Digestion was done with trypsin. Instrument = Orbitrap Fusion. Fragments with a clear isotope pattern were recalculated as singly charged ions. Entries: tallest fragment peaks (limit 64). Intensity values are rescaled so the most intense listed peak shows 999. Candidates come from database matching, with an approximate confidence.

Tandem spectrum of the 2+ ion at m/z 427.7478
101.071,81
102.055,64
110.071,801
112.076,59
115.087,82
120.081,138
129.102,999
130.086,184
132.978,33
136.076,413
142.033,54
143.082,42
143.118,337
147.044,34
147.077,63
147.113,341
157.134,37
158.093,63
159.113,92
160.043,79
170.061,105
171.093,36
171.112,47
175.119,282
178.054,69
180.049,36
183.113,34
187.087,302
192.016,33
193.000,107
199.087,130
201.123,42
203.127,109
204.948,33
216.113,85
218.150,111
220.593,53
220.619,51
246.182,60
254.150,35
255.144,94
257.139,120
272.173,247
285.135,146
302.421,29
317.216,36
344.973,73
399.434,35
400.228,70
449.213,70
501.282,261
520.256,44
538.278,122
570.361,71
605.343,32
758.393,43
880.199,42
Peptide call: HFGPVVAK (prob. 90%)
Formula: C41H63N11O9; Intensity explained: 43%; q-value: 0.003; Observed mass: 853.481 Da
Peak identities:
- 110.071: immonium H
- 120.081: immonium F
- 129.102: y1-H2O
- 130.086: y1-NH3
- 147.113: y1
- 201.123: y2-NH3
- 218.150: y2
- 254.150: int GPV
- 257.139: a2
- 285.135: b2
- 317.216: y3
- 538.278: b5
- 570.361: y6